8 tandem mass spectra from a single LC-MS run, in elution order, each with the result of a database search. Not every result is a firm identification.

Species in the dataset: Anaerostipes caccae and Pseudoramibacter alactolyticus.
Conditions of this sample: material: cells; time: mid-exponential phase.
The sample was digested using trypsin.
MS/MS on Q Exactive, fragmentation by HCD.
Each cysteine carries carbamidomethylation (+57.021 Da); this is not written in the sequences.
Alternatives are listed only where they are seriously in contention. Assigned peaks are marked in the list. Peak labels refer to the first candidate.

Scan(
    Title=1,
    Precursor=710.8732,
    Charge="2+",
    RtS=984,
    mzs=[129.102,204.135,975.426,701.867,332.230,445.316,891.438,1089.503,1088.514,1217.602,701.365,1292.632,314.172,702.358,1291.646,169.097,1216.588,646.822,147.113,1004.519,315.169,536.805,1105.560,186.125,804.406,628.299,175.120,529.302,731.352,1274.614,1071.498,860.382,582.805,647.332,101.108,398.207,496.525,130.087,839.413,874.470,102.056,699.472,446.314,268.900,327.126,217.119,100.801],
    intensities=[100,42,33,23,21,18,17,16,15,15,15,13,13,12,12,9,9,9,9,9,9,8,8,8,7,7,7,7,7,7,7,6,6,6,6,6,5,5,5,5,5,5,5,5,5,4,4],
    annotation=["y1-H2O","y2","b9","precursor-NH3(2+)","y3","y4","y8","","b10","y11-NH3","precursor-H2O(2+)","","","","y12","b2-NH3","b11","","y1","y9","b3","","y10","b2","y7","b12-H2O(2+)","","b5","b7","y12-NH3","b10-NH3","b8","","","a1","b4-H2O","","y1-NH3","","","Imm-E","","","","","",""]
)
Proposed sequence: KGETLSDEDIKGK via the M+1 peak
Estimated confidence: firm

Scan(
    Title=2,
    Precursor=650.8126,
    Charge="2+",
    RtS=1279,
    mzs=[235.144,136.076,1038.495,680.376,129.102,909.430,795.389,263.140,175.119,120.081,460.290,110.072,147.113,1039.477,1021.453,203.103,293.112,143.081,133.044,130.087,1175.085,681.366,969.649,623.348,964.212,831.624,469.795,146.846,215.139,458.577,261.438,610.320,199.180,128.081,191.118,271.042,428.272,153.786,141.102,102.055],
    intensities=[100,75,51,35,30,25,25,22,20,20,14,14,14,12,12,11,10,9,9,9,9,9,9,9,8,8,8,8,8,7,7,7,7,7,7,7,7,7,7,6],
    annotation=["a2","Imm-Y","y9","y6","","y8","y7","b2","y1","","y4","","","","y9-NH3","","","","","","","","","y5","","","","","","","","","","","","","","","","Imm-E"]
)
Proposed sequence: YVENN[Deamidated]GYSVVR
Estimated confidence: firm

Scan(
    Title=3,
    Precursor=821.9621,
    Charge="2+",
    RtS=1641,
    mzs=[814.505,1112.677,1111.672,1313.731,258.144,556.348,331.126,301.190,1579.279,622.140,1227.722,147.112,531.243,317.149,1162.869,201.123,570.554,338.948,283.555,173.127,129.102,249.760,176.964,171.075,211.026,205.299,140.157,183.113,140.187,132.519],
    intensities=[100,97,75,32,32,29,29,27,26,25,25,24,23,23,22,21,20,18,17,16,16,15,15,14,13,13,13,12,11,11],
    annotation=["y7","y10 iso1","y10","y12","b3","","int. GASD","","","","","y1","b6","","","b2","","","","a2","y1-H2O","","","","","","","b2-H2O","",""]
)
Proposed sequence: VTGASDPTVPLKDTLK via the M+1 peak
Estimated confidence: good

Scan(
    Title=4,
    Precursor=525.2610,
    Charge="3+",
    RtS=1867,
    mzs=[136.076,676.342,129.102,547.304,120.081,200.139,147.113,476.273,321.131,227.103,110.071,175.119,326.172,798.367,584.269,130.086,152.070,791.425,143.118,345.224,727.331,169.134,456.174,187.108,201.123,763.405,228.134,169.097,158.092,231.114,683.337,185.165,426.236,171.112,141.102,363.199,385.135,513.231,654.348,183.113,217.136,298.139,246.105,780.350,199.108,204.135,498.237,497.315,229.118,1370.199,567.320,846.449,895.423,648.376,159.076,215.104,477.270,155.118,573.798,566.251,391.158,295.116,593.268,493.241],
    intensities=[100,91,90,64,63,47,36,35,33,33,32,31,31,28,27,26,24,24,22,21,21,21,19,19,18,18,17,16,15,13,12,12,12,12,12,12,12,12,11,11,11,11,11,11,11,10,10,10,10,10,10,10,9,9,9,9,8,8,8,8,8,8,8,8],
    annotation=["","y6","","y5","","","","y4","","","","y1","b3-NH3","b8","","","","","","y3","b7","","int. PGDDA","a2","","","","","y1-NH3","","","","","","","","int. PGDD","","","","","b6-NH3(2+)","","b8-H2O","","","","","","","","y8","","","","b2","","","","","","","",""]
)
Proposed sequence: DVKPGDDAVEAMGLR via the M+1 peak
Estimated confidence: firm

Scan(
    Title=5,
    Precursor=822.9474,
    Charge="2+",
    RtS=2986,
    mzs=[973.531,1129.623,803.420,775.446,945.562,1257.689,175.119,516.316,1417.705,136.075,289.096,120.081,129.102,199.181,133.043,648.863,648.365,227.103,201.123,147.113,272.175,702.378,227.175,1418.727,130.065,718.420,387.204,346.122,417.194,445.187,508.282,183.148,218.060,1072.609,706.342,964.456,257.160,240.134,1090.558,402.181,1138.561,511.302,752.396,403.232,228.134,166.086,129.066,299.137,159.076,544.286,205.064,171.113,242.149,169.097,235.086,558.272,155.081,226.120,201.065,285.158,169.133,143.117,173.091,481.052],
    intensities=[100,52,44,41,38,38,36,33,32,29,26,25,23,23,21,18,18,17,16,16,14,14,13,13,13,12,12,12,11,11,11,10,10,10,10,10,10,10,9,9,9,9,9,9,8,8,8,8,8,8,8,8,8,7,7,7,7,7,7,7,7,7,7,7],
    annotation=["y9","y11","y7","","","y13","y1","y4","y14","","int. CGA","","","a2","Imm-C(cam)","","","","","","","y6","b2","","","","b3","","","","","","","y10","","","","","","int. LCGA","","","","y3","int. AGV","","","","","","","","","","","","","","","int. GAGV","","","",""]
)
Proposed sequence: LLCGAGVGITADILDR via the M+1 peak
Estimated confidence: firm

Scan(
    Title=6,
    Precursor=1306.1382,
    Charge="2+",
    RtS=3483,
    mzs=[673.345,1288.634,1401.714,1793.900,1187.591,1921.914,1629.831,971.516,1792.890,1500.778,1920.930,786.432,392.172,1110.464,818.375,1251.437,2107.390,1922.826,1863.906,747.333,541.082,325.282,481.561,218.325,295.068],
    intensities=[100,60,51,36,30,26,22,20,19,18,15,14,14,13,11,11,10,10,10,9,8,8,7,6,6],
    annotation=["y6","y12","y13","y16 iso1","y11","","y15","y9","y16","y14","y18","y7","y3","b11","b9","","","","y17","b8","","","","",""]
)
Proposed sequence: VAAGDFEGAYEVITSENALPAICGR via the M+1 peak
Estimated confidence: firm

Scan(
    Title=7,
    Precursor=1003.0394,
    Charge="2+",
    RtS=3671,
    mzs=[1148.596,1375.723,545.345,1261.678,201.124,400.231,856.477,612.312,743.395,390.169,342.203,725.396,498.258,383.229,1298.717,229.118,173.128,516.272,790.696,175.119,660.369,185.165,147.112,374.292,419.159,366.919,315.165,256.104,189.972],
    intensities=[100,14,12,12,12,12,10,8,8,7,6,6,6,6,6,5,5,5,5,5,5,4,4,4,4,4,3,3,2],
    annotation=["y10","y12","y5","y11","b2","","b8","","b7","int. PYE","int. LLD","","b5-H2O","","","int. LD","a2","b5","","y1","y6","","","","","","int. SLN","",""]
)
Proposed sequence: SLLDSLNIPYEVDTGIVR via the M+1 peak
Estimated confidence: good

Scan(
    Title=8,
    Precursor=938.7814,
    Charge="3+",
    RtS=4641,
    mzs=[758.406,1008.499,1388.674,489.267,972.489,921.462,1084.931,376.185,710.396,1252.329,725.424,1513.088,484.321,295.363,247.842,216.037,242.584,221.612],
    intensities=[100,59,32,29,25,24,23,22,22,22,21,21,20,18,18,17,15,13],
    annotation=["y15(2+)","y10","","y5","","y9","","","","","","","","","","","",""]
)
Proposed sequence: DSM[Oxidation]SGTFNDIDVPPTLVSFAVDVADGK via the M+1 peak
Estimated confidence: tentative